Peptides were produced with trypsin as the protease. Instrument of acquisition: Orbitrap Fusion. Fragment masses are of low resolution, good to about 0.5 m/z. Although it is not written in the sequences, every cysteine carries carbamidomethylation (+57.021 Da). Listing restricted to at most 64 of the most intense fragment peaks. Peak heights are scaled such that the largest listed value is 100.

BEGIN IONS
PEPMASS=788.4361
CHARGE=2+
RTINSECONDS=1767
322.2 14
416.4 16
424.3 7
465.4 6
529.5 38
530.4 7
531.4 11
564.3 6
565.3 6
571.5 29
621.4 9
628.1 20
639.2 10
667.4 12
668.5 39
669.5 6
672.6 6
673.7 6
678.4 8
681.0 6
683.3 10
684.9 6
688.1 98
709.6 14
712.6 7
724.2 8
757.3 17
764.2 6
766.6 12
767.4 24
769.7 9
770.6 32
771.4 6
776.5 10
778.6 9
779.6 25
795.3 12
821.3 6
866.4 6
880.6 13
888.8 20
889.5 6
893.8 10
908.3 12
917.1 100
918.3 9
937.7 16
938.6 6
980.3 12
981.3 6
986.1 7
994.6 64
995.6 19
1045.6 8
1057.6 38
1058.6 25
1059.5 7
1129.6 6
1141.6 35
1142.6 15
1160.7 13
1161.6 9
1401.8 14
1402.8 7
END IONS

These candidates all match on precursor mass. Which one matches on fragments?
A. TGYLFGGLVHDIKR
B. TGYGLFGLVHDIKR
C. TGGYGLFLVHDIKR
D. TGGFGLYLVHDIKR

Result: A, TGYLFGGLVHDIKR.

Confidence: firm
Peak labels: 322.2: b3 | 416.4: y3 | 531.4: y4 | 564.3: b5-H2O | 565.3: b5-NH3 | 571.5: y10²⁺ | 621.4: b6-H2O | 628.1: y11²⁺ | 639.2: b6 | 668.5: y5 | 669.5: y5+i | 678.4: b7-H2O | 709.6: y12²⁺ | 767.4: y6 | 779.6: p-H2O²⁺ | 880.6: y7 | 937.7: y8 | 938.6: y8+i | 994.6: y9 | 995.6: y9+i | 1045.6: b10 | 1141.6: y10 | 1142.6: y10+i | 1160.7: b11 | 1161.6: b11+i | 1401.8: b13 | 1402.8: b13+i